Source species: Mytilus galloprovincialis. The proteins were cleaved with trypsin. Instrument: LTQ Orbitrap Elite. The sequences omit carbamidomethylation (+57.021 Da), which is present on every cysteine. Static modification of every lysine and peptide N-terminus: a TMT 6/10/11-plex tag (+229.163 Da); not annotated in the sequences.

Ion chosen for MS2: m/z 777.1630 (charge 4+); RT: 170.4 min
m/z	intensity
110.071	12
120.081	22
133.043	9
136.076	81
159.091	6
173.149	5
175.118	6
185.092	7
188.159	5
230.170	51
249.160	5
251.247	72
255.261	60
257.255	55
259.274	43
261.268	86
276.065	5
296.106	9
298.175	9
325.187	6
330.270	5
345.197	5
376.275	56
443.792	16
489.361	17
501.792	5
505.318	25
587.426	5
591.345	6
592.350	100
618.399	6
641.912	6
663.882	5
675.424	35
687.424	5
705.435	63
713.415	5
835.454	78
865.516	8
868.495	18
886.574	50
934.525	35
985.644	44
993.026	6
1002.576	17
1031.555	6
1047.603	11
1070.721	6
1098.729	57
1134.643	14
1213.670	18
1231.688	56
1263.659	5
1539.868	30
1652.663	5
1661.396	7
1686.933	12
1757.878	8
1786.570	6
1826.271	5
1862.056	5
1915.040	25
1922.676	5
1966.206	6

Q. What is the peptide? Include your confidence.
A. DYKHPNIVNFLDCYYLSEK
Confidence: secure

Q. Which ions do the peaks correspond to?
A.
592.350,y3
136.076,imm. Y
835.454,b10-NH3++
705.435,y4
376.275,y1
230.170,tag ion
1539.868,b9
1915.040,b12
505.318,y2
120.081,imm. F
868.495,y5
1213.670,b6
1002.576,b4
1686.933,b10
110.071,imm. H
133.043,imm. C(cam)
865.516,b3
1031.555,y6
325.187,internal PNI
713.415,b8++
663.882,b7++
501.792,b4++
345.197,b1
687.424,y4-H2O
276.065,internal DC

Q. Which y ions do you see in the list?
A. y1, y2, y3, y4, y5 and y6.